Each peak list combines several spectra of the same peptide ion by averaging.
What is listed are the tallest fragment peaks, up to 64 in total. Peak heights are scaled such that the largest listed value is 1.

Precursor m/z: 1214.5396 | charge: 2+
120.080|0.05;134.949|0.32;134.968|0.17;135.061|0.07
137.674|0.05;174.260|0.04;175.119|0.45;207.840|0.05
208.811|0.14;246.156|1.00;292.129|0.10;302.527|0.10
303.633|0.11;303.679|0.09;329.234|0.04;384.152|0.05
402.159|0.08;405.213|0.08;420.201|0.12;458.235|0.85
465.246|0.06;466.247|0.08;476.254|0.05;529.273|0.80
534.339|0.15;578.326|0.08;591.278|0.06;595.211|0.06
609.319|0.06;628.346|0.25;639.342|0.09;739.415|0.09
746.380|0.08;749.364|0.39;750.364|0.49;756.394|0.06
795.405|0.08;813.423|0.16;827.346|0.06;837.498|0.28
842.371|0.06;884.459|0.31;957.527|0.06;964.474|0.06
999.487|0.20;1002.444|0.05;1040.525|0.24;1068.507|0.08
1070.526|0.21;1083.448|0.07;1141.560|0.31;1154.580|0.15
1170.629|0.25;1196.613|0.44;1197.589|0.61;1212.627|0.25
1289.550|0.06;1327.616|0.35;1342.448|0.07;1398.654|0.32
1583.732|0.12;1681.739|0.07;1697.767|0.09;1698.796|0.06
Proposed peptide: ADSGAQSNNGQAN[Deamidated]AAADAGQVAPDAR (very high)
Modified residues: deamidation on N13
Molecular formula: C94H150N34O42
Bonds covered: 16 of 25
Fragment annotation:
175.12: y(1)
246.16: y(2)
384.15: b(5)-H2O
402.16: b(5)
458.24: y(4)
529.27: y(5)
628.35: y(6)
756.39: y(7)
795.41: y(8)-H2O
813.42: y(8)
884.46: y(9)
999.49: y(10)
1070.53: y(11)
1083.45: b(12)-H2O
1141.56: y(12)
1327.62: y(14)
1398.65: y(15)
1583.73: y(17)
1697.77: y(18)
1698.80: y(18) M+1

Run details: Sample species: Escherichia coli. Ion dissociation was performed by HCD.